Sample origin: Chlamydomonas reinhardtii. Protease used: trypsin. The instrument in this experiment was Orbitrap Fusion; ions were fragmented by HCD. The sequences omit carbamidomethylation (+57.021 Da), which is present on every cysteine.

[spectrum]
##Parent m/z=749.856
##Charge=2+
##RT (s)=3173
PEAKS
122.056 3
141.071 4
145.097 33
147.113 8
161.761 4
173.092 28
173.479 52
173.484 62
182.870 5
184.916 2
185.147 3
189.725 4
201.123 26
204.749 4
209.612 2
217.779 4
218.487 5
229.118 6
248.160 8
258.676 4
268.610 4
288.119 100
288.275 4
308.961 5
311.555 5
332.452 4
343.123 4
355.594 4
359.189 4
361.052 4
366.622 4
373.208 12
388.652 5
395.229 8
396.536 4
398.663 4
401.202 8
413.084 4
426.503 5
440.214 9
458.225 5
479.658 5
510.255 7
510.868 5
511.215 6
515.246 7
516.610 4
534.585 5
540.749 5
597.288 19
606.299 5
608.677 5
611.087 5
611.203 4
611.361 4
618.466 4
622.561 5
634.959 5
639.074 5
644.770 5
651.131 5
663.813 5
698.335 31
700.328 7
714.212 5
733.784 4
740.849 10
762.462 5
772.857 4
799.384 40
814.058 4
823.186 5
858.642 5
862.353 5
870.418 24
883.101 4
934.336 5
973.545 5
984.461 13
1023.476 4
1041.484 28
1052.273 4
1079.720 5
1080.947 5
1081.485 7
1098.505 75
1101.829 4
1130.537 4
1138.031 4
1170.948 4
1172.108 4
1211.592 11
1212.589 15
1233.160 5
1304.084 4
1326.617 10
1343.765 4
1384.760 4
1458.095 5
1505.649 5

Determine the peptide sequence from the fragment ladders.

Precursor: m/z 749.856; charge: 2+; neutral mass: 1497.697 Da.

y ladder, read from the C-terminal end, beginning with water plus a proton (19.018):
y1 147.113: +128.095 = K
y2 248.160: +101.047 = T
y3 395.229: +147.069 = F
y4 510.255: +115.026 = D
y5 597.288: +87.033 = S
y6 698.335: +101.047 = T
y7 799.384: +101.049 = T
y8 870.418: +71.034 = A
y9 984.461: +114.043 = N
y10 1041.484: +57.023 = G
y11 1098.505: +57.021 = G
y12 1211.592: +113.087 = L/I
y13 1326.617: +115.025 = D
The gap from the last y ion to the whole peptide (MH+) is 172.09, which corresponds to maybe A + T; order not shown

Take a proton (1.007) as the start and read the b series from the N-terminus:
b2 173.092: +172.085 = maybe A + T; order not shown
b3 288.119: +115.027 = D
b4 401.202: +113.083 = L/I
b5 458.225: +57.023 = G
b6 515.246: +57.021 = G
b8 700.328: +185.082 = maybe A + N, or G + Q; order not shown

From these steps alone: <172.085>DLGGNATTSDFTK. L stands for leucine or isoleucine, which have the same mass.

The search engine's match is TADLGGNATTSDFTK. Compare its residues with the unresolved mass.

172.085 = TA (calculated 172.085)
Whole peptide: calculated 1497.695 Da, measured 1497.697.

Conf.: very strong, 99%
Fragment matches: 145.10 is a2, 147.11 is y1, 173.09 is b2, 201.12 is internal-DL-CO, 229.12 is internal-DL, 248.16 is y2, 288.12 is b3, 373.21 is a4, 395.23 is y3, 401.20 is b4, 440.21 is b5-H2O, 458.23 is b5, 510.26 is y4, 515.25 is b6, 540.75 is y11-H2O++, 597.29 is y5, 606.30 is y12++, 663.81 is y13++, 698.34 is y6, 700.33 is b8, 740.85 is precursor-H2O++, 799.38 is y7, 870.42 is y8, 984.46 is y9, 1023.48 is y10-H2O, 1041.48 is y10, 1081.49 is y11-NH3, 1098.51 is y11, 1211.59 is y12, 1212.59 is y12 isotope, 1326.62 is y13